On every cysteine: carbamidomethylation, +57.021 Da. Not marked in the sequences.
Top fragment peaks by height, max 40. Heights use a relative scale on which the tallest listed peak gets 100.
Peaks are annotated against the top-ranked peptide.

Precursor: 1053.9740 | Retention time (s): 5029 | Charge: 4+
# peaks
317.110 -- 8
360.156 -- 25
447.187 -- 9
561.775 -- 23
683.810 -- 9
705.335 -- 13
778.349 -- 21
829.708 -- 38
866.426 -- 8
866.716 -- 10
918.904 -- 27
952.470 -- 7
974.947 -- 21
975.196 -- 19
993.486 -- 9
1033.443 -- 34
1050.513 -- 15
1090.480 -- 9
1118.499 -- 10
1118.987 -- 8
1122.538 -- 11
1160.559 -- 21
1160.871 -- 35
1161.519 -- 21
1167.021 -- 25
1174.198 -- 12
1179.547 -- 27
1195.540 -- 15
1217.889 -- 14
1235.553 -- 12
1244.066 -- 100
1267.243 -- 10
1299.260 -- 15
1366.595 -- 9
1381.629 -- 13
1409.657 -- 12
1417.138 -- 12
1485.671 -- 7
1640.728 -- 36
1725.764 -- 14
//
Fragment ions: y22 2+ 1244.066 | y22 3+ 829.708 | y17 2+ 1033.443 | y14 2+ 918.904 | y33 3+ 1179.547 | y20 2+ 1167.021 | PFD internal 360.156 | y8 2+ 561.775 | y20 3+ 778.349 | y36 3+ 1299.260 | y21 2+ 1195.540 | y34 3+ 1217.889 | b17 1725.764 | y24 2+ 1381.629 | y22-NH3 2+ 1235.553 | y25 2+ 1417.138 | y8 1122.538 | y19 2+ 1118.499 | y10 1366.595 | y10 2+ 683.810 | SPFD internal 447.187 | b3 317.110 | y26 2+ 1485.671
Best hit: DNSPFDGPGGNLAHAFQPGPGIGGDAHFDEDERWTNNFR with an M+1 precursor - very likely, 90%
Mods: none
Molecular formula: C184H255N55O61
Theoretical neutral mass: 4210.8542 Da
Protein: Interstitial collagenase (MMP1, P03956)
Order taken from the database: D1-S3, P4-F5, G7-A13, F16-Q17, G21-I22, G23-D25, A26-D29, E30-D31, E32-R39

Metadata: The analysed material came from Homo sapiens. Digest: trypsin. For these spectra the fragmentation method was HCD.